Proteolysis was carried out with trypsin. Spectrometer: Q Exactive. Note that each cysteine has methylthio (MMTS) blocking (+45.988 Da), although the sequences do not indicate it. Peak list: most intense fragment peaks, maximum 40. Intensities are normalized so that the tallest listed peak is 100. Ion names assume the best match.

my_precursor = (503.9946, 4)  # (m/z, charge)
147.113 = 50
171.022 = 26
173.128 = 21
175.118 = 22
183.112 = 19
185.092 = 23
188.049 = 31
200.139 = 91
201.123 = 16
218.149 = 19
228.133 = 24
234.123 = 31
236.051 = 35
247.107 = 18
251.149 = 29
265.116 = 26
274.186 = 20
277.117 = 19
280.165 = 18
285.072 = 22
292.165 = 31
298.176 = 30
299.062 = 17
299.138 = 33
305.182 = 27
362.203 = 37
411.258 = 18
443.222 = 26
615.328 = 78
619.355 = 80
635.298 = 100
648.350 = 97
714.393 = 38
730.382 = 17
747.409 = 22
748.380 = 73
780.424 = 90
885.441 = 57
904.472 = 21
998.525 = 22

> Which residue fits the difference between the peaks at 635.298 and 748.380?
They sit 113.082 apart, and that matches leucine or isoleucine (L/I) (residue mass 113.084).

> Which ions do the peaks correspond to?
147.113 y1 | 218.149 y2 | 305.182 y3 | 362.203 y4 | 635.298 y7 | 748.380 y8 | 885.441 y9 | 443.222 y9++ | 998.525 y10 | 648.350 y13++ | 200.139 y2-H2O | 201.123 y2-NH3 | 236.051 a2 | 280.165 int(PSI-H2O) | 298.176 int(PSI) | 411.258 int(PSIL)

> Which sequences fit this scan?
- NCYYKPSILHLSGEGSAK (high, 99%)

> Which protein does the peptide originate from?
Tricalbin-1 (TCB1, Q12466), residues 950 to 967.

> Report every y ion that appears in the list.
y1, y2, y3, y4, y7, y8, y9, y10 and y13.